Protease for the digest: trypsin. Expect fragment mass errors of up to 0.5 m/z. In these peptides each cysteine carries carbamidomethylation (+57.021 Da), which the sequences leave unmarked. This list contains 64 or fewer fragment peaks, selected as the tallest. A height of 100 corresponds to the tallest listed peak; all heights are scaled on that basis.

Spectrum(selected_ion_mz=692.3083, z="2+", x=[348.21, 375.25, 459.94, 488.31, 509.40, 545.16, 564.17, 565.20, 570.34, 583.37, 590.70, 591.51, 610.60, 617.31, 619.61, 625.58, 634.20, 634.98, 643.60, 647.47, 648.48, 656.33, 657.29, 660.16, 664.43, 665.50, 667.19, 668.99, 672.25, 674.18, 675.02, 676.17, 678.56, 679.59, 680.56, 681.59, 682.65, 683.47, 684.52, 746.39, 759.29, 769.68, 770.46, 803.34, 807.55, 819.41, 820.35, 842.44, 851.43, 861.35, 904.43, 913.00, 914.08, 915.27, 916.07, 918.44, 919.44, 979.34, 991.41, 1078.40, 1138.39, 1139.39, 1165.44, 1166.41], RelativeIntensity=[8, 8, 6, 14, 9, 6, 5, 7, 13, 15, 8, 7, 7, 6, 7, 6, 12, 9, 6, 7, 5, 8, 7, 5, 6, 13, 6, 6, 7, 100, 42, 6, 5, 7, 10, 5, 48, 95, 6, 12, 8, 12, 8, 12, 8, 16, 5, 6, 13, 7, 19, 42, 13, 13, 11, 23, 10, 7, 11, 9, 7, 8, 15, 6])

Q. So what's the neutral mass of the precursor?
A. That works out to 1382.602 Da: (m/z − 1.00728) × 2.

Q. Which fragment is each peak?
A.
y3 375.25
y4 488.31
y11++ 583.37
y5 617.31
y6-H2O 656.33
y6 674.18
y6 M+1 675.02
prec-H2O++ 683.47
y7 803.34
y8 904.43
y9 991.41
y10 1078.40
b11 1138.39
y11 1165.44
y11 M+1 1166.41

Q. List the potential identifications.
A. SMSSSTEGELEAR (prob. 0.99)

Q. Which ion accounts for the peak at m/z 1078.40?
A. m/z 1078.40 is y10: the last 10 residues (SSTEGELEAR), charge 1+.

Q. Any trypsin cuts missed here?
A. None.

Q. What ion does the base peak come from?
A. The identity of the m/z 674.18 peak is y6: the last 6 residues (GELEAR), charge 1+.